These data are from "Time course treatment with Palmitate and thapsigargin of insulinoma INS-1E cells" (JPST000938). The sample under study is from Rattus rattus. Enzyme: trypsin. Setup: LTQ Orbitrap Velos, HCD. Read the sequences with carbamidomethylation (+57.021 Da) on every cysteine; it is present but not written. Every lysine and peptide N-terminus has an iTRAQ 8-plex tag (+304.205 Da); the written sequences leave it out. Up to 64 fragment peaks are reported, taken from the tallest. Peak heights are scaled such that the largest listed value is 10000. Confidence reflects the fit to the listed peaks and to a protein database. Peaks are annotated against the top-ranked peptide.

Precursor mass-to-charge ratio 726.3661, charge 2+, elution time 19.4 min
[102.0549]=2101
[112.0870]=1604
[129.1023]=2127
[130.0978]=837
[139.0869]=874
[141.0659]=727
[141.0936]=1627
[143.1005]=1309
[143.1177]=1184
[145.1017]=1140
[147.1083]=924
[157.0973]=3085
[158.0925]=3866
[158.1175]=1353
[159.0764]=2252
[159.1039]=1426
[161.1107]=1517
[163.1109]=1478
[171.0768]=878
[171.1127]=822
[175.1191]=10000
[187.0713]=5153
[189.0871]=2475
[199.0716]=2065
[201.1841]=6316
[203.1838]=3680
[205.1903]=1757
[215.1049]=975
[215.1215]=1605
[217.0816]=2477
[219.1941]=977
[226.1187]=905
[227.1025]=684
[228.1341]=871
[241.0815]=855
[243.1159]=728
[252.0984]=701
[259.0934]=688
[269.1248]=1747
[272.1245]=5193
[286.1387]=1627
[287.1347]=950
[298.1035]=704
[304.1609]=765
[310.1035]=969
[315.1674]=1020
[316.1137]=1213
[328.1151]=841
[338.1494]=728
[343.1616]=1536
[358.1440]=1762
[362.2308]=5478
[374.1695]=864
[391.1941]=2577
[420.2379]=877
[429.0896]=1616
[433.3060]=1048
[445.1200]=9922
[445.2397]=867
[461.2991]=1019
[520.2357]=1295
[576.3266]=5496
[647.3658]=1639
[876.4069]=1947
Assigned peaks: y1 175.1191; y2 304.1609; y3 391.1941; y4 520.2357; y8 876.4069; b1 362.2308; b2 461.2991; b3 576.3266; b4 647.3658; y1-NH3 158.0925; y2-NH3 287.1347; y3-NH3 374.1695; a2 433.3060; int AVG 228.1341; int VDA 286.1387; int GEE-H2O 298.1035; int GEE 316.1137; int DAVG 343.1616; E immonium 102.0549; R-NH3 immonium 112.0870
Likeliest peptide: GVDAVGEESER
Match confidence: confident
Error: -2.1 ppm
Order not fixed by the main ion series: V5-E7